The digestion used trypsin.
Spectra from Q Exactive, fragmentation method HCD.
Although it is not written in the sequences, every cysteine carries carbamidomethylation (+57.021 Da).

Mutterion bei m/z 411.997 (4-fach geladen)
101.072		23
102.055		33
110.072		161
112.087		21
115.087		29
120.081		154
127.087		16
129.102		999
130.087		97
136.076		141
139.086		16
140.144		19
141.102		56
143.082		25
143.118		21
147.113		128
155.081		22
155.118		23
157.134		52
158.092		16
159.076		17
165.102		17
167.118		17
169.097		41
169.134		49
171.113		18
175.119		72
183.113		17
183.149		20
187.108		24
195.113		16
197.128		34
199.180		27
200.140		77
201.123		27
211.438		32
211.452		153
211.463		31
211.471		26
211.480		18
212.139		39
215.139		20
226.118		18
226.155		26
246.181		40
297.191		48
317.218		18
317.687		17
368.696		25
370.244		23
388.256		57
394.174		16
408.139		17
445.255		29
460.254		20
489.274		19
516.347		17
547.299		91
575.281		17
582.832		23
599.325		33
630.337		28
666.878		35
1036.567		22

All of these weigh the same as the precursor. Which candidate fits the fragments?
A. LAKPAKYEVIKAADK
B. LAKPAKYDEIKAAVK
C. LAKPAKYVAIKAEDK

It's B: LAKPAKYDEIKAAVK.

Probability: 99%
Annotated peaks: 102.055 Imm-E; 129.102 y1-H2O; 130.087 y1-NH3; 136.076 Imm-Y; 147.113 y1; 157.134 a2; 167.118 b2-H2O; 197.128 b4-NH3^2; 246.181 y2; 317.218 y3; 370.244 y4-H2O; 388.256 y4; 516.347 y5; 582.832 y10^2; 666.878 y12^2; 1036.567 y9